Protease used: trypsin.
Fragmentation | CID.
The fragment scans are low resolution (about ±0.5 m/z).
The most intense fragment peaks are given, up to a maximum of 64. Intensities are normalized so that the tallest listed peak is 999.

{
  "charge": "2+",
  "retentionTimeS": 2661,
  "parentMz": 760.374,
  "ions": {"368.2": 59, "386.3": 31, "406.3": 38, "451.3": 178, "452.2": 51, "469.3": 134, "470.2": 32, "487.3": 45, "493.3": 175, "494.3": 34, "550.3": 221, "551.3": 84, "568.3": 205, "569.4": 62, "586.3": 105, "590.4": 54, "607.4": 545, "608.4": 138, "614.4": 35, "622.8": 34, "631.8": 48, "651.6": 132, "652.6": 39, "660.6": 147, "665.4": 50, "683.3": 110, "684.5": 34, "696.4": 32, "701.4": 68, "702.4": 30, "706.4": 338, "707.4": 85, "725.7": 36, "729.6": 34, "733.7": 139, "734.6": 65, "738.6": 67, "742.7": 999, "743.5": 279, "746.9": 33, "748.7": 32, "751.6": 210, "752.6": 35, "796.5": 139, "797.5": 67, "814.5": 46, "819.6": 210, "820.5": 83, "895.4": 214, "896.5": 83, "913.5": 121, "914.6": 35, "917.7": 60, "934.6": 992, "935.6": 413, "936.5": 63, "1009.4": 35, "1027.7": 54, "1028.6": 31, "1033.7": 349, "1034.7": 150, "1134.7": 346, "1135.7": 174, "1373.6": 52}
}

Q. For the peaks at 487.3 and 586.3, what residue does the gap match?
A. The peaks are 99.0 apart, matching valine (V) with residue mass 99.1.

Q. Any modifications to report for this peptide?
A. No, none.

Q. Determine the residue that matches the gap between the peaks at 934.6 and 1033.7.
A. Delta = 99.1; match: valine (V) (residue mass 99.1).

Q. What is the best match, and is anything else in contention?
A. {"EAGQTVDLVNSMQK": 0.99}

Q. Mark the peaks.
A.
406.3: y3
493.3: y4
607.4: y5
706.4: y6
819.6: y7
934.6: y8
1033.7: y9
1134.7: y10
660.6: y12++
386.3: b4
487.3: b5
586.3: b6
701.4: b7
814.5: b8
913.5: b9
1027.7: b10
1373.6: b13
590.4: y5-NH3
651.6: y12-H2O++
368.2: b4-H2O
469.3: b5-H2O
568.3: b6-H2O
683.3: b7-H2O
796.5: b8-H2O
895.4: b9-H2O
751.6: p-H2O++
470.2: b5-H2O 13C
494.3: y4 13C
608.4: y5 13C
702.4: b7 13C
707.4: y6 13C
820.5: y7 13C
914.6: b9 13C
935.6: y8 13C
1028.6: b10 13C
1034.7: y9 13C
1135.7: y10 13C